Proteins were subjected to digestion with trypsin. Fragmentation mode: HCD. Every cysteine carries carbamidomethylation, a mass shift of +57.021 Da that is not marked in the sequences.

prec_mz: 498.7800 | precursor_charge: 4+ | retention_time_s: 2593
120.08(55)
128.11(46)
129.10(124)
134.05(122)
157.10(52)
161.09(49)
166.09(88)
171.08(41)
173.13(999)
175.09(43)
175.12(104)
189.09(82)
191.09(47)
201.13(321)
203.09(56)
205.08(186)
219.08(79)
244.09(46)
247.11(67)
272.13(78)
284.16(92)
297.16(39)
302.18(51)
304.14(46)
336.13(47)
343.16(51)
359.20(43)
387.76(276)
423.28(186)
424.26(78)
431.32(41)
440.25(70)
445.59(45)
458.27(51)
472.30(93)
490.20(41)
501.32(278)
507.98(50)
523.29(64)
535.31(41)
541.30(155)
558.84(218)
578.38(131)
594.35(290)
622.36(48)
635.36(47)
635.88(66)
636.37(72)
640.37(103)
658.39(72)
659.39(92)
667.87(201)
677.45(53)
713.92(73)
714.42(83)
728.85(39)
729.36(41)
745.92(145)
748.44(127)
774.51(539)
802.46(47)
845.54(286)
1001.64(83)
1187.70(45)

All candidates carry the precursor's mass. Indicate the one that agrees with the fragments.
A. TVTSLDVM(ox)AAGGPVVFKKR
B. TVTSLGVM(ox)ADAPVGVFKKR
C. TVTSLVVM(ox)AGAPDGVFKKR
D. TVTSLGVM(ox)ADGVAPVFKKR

Selected: D, TVTSLGVM(ox)ADGVAPVFKKR. Match counts for b and y ions: 8 for A, 16 for B, 8 for C and 20 for D.

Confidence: 0.99
Annotated peaks:
175.12 y1
431.32 y3
578.38 y4
677.45 y5
774.51 y6
387.76 y6^2
845.54 y7
423.28 y7^2
1001.64 y9
501.32 y9^2
558.84 y10^2
1187.70 y11
594.35 y11^2
667.87 y12^2
445.59 y12^3
745.92 y14^2
802.46 y15^2
535.31 y15^3
201.13 b2
302.18 b3
658.39 b7
713.92 y14-CH4SO^2
284.16 b3-H2O
541.30 b6-H2O
640.37 b7-H2O
173.13 a2
129.10 internal GV-CO
157.10 internal GV
161.09 internal TS-CO
171.08 internal TS-H2O
189.09 internal TS
191.09 internal M(ox)A-CO
219.08 internal M(ox)A
244.09 internal ADG
247.11 internal VM(ox)
272.13 internal DGV
304.14 internal GVM(ox)
343.16 internal ADGV
359.20 internal TSLG
472.30 internal PVFK
120.08 imm F
714.42 y14-CH4SO^2 13C